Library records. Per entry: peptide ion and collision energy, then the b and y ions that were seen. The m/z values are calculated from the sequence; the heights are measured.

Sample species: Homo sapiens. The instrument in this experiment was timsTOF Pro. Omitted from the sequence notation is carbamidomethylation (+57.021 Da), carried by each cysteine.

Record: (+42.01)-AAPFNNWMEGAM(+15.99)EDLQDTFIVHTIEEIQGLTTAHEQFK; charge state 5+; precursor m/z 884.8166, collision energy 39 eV
- 422.240,50 (y3)
- 430.717,100 (y7 2+)
- 481.241,5 (y8 2+)
- 537.783,42 (y9 2+)
- 551.282,19 (y4)
- 566.293,62 (y10 2+)
- 688.341,62 (y5)
- 759.378,39 (y6)
- 860.426,30 (y7)
- 872.449,51 (y15 2+)
- 922.973,69 (y16 2+)
- 961.474,85 (y8)
- 991.503,35 (y17 2+)
- 1041.037,63 (y18 2+)
- 1074.558,18 (y9)
- 1097.579,52 (y19 2+)
- 1131.579,19 (y10)
- 1221.637,34 (y21 2+)
- 1279.150,63 (y22 2+)
- 1343.180,48 (y23 2+)
- 1521.756,21 (y26 2+)

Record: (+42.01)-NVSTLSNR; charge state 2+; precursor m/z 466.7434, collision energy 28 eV
- 256.129,6 (b2)
- 343.161,9 (b3)
- 376.194,7 (y3)
- 444.209,5 (b4)
- 489.278,30 (y4)
- 557.293,7 (b5)
- 590.326,100 (y5)
- 644.325,4 (b6)

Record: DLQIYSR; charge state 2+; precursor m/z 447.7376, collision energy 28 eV
- 262.151,45 (y2)
- 357.177,32 (b3)
- 425.214,72 (y3)
- 538.298,100 (y4)
- 633.324,15 (b5)
- 666.357,53 (y5)

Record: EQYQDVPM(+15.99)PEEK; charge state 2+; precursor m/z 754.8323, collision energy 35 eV
- 258.108,42 (b2)
- 502.251,67 (y4)
- 649.286,43 (y5)
- 746.339,100 (y6)
- 763.326,42 (b6)
- 960.434,46 (y8)
- 1088.493,44 (y9)
- 1251.556,7 (y10)

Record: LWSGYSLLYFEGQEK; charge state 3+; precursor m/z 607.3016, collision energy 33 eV
- 461.235,82 (y4)
- 590.278,57 (y5)
- 694.320,68 (b6)
- 737.346,99 (y6)
- 807.404,30 (b7)
- 900.410,56 (y7)
- 1013.494,100 (y8)
- 1126.578,59 (y9)

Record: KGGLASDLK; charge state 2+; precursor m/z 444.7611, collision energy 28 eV
- 260.197,39 (y2)
- 375.224,43 (y3)
- 427.266,50 (b5)
- 462.256,50 (y4)
- 533.293,50 (y5)
- 629.325,100 (b7)
- 703.398,57 (y7)
- 742.409,72 (b8)
- 760.420,99 (y8)

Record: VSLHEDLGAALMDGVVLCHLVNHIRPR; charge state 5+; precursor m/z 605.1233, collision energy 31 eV
- 502.809,77 (y8 2+)
- 541.357,52 (y4)
- 571.339,80 (y9 2+)
- 678.416,66 (y5)
- 681.320,52 (b6)
- 707.896,100 (y11 2+)
- 757.430,61 (y12 2+)
- 806.964,90 (y13 2+)
- 835.475,80 (y14 2+)
- 851.426,45 (b8)
- 891.527,70 (y7)
- 892.989,91 (y15 2+)
- 922.463,61 (b9)
- 993.500,99 (b10)
- 1106.584,47 (b11)

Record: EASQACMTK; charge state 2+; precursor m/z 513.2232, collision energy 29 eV
- 379.201,54 (y3)
- 539.232,54 (y4)
- 610.269,100 (y5)
- 738.327,57 (y6)
- 825.359,61 (y7)
- 896.396,35 (y8)

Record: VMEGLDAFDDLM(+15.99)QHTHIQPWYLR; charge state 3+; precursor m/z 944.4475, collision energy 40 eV
- 231.116,75 (b2)
- 360.159,100 (b3)
- 417.180,24 (b4)
- 530.264,49 (b5)
- 645.291,30 (b6)
- 734.398,64 (y5)
- 813.404,18 (y12 2+)
- 862.457,39 (y6)
- 863.397,34 (b8)
- 869.946,53 (y13 2+)
- 927.459,41 (y14 2+)
- 975.541,25 (y7)
- 978.424,36 (b9)
- 984.973,76 (y15 2+)
- 985.443,57 (b17 2+)
- 1058.507,60 (y16 2+)
- 1094.026,41 (y17 2+)
- 1112.600,30 (y8)
- 1151.539,18 (y18 2+)
- 1208.081,26 (y19 2+)
- 1213.648,34 (y9)
- 1236.592,46 (y20 2+)
- 1301.113,47 (y21 2+)

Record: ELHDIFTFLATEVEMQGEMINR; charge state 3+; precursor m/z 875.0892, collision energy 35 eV
- 380.193,55 (b3)
- 402.246,36 (y3)
- 495.220,37 (b4)
- 502.248,52 (b8 2+)
- 533.286,100 (y4)
- 558.790,58 (b9 2+)
- 594.308,53 (b10 2+)
- 608.304,48 (b5)
- 644.832,50 (b11 2+)
- 662.329,66 (y5)
- 709.354,45 (b12 2+)
- 719.350,61 (y6)
- 755.372,46 (b6)
- 758.888,62 (b13 2+)
- 810.890,52 (y14 2+)
- 823.409,53 (b14 2+)
- 847.409,48 (y7)
- 856.420,33 (b7)
- 884.424,49 (y15 2+)
- 952.959,43 (b16 2+)
- 978.450,91 (y8)
- 981.469,66 (b17 2+)
- 1003.488,36 (b8)
- 1045.991,6 (b18 2+)
- 1107.492,65 (y9)
- 1111.511,45 (b19 2+)
- 1116.572,64 (b9)
- 1187.609,5 (b10)
- 1206.561,13 (y10)
- 1335.603,26 (y11)
- 1417.700,53 (b12)
- 1436.651,33 (y12)

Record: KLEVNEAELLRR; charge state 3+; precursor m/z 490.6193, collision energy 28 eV
- 444.304,23 (y3)
- 500.780,20 (y8 2+)
- 550.315,43 (y9 2+)
- 557.388,21 (y4)
- 614.836,100 (y10 2+)
- 671.378,74 (y11 2+)
- 686.431,9 (y5)
- 757.468,13 (y6)
- 1000.553,11 (y8)
- 1099.622,30 (y9)

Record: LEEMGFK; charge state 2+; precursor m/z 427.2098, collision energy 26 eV
- 294.181,58 (y2)
- 351.203,56 (y3)
- 372.177,100 (b3)
- 482.243,83 (y4)
- 560.238,81 (b5)
- 611.286,53 (y5)
- 740.328,55 (y6)

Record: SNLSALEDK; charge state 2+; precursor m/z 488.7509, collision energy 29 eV
- 262.140,100 (y2)
- 391.182,59 (y3)
- 473.235,58 (b5)
- 504.266,79 (y4)
- 662.336,50 (y6)
- 775.420,56 (y7)
- 889.463,78 (y8)